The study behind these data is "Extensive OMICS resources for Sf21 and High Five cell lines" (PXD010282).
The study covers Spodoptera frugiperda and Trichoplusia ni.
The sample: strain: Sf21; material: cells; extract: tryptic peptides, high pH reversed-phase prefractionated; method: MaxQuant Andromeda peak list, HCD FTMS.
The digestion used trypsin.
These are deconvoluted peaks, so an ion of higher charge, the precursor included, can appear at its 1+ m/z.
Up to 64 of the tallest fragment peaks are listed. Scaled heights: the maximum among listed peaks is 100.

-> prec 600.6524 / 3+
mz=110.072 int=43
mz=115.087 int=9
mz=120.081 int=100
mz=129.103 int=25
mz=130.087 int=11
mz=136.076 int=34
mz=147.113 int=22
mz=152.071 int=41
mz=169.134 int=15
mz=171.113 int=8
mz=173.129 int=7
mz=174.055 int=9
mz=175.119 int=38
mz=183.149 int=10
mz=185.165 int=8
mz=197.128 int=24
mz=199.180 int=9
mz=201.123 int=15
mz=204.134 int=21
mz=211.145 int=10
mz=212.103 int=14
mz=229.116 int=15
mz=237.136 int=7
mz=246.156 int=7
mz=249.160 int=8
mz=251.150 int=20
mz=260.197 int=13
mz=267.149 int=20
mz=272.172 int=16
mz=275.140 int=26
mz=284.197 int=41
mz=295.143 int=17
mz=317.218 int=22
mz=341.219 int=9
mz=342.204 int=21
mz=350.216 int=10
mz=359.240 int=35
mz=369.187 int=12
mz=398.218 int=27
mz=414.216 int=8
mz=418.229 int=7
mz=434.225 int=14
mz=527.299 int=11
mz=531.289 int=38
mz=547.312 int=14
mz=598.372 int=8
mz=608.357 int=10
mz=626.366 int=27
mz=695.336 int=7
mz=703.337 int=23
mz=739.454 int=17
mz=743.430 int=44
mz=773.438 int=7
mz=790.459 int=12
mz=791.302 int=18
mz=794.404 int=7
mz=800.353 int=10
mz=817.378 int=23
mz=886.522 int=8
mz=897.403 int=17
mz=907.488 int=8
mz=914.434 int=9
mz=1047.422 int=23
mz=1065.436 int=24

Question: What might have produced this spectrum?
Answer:
1. LYLHVLFPNGDGDIAR - almost certain, 99%

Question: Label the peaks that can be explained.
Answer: 175.119 y1, 246.156 y2, 359.240 y3, 531.289 y5, 703.337 y7, 817.378 y8, 914.434 y9, 527.299 b4, 626.366 b5, 739.454 b6, 886.522 b7, 800.353 y8-NH3, 897.403 y9-NH3, 608.357 b5-H2O, 249.160 a2, 598.372 a5, 350.216 int(LHV), 414.216 int(YLH), 110.072 imm H, 120.081 imm F, 136.076 imm Y

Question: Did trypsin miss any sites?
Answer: No.

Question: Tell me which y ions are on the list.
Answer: y1, y2, y3, y5, y7, y8 and y9.

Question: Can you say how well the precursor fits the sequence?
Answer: m/z calculated: 600.6528. Resulting error: -0.7 ppm.